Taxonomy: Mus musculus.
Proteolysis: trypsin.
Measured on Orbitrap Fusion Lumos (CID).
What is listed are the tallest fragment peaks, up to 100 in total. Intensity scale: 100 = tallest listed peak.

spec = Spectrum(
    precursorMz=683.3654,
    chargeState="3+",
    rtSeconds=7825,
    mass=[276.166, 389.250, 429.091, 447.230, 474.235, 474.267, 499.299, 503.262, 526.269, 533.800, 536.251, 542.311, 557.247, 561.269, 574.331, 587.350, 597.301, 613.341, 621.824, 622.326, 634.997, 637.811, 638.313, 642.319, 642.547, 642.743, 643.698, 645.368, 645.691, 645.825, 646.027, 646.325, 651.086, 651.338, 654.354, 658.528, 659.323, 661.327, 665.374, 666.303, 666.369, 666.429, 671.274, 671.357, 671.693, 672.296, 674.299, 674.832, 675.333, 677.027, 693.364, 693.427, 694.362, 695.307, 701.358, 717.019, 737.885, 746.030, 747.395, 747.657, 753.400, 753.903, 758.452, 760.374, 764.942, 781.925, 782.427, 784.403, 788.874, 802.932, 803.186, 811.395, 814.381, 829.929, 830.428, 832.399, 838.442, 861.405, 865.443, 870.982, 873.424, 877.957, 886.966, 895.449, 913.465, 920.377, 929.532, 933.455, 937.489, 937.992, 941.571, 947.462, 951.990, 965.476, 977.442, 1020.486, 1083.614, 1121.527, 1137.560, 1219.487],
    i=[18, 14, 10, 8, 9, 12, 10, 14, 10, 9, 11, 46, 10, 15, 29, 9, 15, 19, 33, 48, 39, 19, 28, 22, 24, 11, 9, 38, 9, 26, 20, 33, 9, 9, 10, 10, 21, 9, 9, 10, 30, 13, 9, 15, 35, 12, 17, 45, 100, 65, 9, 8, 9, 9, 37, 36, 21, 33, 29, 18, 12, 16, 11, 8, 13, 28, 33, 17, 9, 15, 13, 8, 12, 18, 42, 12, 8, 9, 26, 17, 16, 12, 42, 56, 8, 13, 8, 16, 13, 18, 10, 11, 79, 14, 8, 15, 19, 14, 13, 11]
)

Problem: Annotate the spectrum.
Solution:
mz,ion
276.166,y(2)
389.250,y(3)
526.269,b(5)-NH3
533.800,y(10)-NH3++
542.311,y(10)++
574.331,y(5)
645.368,y(6)
701.358,b(7)
753.400,y(14)++
753.903,y(14)++ isotope
758.452,y(7)
784.403,b(8)-H2O
802.932,y(15)++
947.462,b(9)-H2O
965.476,b(9)
1083.614,y(10)

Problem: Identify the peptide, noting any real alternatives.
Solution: QMLAVSATYPEVLANALTR, 99%